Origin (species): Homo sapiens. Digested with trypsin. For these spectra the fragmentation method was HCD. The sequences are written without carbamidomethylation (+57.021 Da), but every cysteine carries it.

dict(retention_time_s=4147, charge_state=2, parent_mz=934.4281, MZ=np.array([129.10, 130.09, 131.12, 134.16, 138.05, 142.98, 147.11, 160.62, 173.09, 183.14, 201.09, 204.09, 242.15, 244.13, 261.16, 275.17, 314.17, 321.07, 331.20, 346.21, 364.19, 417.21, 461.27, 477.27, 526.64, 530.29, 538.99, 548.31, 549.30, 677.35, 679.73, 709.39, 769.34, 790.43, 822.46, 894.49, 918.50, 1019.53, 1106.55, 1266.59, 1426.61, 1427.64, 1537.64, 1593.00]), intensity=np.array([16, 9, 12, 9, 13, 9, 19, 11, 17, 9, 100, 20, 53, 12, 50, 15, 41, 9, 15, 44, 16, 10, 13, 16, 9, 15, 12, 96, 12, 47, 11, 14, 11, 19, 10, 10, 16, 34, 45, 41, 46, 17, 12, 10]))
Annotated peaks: 129.10 -> y1-H2O, 130.09 -> y1-NH3, 147.11 -> y1, 173.09 -> a2, 201.09 -> b2, 242.15 -> internal LQ, 244.13 -> y2-NH3, 261.16 -> y2, 314.17 -> b3, 321.07 -> internal CC, 461.27 -> y4, 530.29 -> y5-H2O, 548.31 -> y5, 677.35 -> y6, 769.34 -> y13-NH3++, 790.43 -> y7, 918.50 -> y8, 1019.53 -> y9, 1106.55 -> y10, 1266.59 -> y11, 1426.61 -> y12, 1537.64 -> y13-NH3
Peptide matches:
1. AELQCCSTQLESSLNK: 99%
Monoisotopic mass: 1866.8452 Da | Precursor error: -1.9 ppm | Share of listed intensity explained: 70% | Residues the ladder does not order: A1-E2, S13-L14